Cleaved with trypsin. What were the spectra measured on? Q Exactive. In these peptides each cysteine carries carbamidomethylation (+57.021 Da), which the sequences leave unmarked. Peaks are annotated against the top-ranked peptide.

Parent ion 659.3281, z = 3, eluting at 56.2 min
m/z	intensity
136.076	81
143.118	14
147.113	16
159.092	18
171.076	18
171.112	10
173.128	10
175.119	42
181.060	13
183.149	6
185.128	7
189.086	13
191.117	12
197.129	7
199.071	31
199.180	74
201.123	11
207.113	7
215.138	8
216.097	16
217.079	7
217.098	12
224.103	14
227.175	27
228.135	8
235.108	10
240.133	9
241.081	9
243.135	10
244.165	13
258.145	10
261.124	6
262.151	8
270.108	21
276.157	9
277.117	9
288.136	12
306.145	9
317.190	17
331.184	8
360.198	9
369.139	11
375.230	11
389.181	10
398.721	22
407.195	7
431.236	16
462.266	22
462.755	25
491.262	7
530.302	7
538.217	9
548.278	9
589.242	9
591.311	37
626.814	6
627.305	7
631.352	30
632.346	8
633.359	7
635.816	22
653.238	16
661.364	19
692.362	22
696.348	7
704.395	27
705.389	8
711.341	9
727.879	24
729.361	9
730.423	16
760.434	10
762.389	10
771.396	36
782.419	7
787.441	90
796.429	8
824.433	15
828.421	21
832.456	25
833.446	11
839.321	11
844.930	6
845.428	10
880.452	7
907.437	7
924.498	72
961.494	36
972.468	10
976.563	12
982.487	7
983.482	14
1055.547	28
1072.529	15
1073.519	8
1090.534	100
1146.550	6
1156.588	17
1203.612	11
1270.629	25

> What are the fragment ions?
175.119 y(1), 189.086 a(2), 199.071 b(2)-H2O, 217.079 b(2), 228.135 int VAG, 240.133 int GVT-H2O, 258.145 int GVT, 270.108 b(3)-H2O, 288.136 int SAF-H2O, 306.145 int SAF, 360.198 y(3), 431.236 y(4), 462.755 y(9)++, 530.302 y(5), 626.814 y(12)-H2O++, 627.305 y(12)-NH3++, 631.352 y(6), 635.816 y(12)++, 692.362 y(13)++, 727.879 y(14)++, 730.423 y(7), 762.389 y(15)-H2O++, 771.396 y(15)++, 787.441 y(8), 844.930 y(16)++, 845.428 y(16)++ isotope, 880.452 y(17)++, 924.498 y(9), 1055.547 y(10), 1156.588 y(11), 1270.629 y(12)

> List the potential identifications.
  ESAFSAINTMHGVTVAGQR: near certain

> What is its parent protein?
RRM domain-containing protein (DPMN_064743, A0A9D4CCS4), residues 533 to 551.

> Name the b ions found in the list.
b2.

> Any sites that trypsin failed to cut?
Zero missed sites.